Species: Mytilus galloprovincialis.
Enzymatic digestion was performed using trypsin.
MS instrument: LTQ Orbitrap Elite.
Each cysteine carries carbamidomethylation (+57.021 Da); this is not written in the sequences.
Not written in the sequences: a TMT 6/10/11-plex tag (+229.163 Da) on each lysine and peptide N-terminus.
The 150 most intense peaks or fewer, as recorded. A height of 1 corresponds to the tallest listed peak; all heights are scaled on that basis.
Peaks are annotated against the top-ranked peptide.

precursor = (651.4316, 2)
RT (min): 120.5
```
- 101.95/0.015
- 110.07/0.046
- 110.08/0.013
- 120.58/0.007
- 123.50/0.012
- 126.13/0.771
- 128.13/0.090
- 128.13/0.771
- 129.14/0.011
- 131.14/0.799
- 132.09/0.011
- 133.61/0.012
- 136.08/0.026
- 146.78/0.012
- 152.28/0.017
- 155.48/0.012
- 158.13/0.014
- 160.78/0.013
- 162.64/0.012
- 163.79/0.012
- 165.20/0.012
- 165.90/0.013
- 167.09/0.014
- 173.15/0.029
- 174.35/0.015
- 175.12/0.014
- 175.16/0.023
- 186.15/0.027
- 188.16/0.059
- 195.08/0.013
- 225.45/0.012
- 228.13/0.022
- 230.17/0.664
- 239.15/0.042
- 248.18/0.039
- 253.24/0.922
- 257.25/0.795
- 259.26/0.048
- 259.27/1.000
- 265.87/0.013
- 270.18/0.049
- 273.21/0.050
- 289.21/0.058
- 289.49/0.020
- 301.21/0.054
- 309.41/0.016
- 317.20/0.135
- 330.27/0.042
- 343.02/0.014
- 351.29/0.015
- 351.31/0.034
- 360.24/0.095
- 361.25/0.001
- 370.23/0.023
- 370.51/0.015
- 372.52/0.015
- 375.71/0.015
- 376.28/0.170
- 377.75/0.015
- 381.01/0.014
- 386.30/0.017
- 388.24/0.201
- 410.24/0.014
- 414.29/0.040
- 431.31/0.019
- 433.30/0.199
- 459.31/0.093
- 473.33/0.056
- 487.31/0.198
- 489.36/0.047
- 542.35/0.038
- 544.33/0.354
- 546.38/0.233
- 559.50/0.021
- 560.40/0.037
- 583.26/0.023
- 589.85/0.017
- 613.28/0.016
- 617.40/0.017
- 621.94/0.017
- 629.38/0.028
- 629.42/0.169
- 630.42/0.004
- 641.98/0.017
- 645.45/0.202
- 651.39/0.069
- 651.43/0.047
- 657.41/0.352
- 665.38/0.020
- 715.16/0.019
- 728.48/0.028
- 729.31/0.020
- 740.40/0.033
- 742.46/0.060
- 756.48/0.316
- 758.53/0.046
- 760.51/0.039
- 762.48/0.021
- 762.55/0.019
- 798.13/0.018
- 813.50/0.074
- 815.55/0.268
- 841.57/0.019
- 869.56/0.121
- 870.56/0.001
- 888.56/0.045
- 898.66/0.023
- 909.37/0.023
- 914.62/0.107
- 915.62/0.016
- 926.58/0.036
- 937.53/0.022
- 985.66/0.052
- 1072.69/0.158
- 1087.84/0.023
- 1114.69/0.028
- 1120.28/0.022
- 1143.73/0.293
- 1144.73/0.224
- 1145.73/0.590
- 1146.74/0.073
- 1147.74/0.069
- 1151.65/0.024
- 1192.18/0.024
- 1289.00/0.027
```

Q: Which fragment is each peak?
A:
m/z 376.28: y1
m/z 433.30: y2
m/z 546.38: y3
m/z 645.45: y4
m/z 758.53: y5
m/z 815.55: y6
m/z 914.62: y7
m/z 985.66: y8
m/z 317.20: b1
m/z 388.24: b2
m/z 487.31: b3
m/z 544.33: b4
m/z 657.41: b5
m/z 756.48: b6
m/z 869.56: b7
m/z 926.58: b8
m/z 370.23: b2-18
m/z 289.21: a1
m/z 360.24: a2
m/z 459.31: a3
m/z 629.42: a5
m/z 728.48: a6
m/z 841.57: a7
m/z 651.43: prec^2
m/z 228.13: internal AVG
m/z 270.18: internal VGI
m/z 230.17: cleaved tag
m/z 126.13: tag reporter
m/z 128.13: tag reporter
m/z 128.13: tag reporter
m/z 129.14: tag reporter
m/z 131.14: tag reporter
m/z 361.25: a2+i
m/z 630.42: a5+i
m/z 870.56: b7+i
m/z 915.62: y7+i

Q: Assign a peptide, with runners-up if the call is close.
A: SAVGIVIGK, high, 99%

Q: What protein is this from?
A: Far upstream element-binding protein (MGAL_10B027877, A0A8B6FWW3), residues 310 to 318.

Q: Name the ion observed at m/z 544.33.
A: The ion b4 accounts for m/z 544.33: the first 4 residues (SAVG), charge 1+.

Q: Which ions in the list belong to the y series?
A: y1, y2, y3, y4, y5, y6, y7 and y8.

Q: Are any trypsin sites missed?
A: None.